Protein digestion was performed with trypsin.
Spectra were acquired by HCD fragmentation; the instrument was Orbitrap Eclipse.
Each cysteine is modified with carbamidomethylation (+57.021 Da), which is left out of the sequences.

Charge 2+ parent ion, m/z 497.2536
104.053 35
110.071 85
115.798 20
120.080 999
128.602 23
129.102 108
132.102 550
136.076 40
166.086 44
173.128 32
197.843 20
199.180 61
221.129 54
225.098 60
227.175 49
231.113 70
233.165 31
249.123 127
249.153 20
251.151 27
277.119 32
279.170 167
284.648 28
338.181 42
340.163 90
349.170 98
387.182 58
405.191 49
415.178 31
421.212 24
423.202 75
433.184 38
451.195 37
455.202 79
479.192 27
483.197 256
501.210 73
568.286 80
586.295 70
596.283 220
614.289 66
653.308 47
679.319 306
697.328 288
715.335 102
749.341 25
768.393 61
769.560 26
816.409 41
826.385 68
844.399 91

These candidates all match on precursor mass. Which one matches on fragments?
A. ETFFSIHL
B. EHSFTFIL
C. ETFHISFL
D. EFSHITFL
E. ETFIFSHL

D - EFSHITFL.

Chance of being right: 98%
Matched peaks:
y1: 132.10
y2: 279.17
b2: 277.12
b4: 501.21
b5: 614.29
b6: 715.34
b4-H2O: 483.20
b5-H2O: 596.28
b6-H2O: 697.33
b6-H2O 2+: 349.17
b7-H2O: 844.40
a2: 249.12
a5: 586.30
int. SH: 225.10
int. HI: 251.15
int. SHI: 338.18
H immonium: 110.07
F immonium: 120.08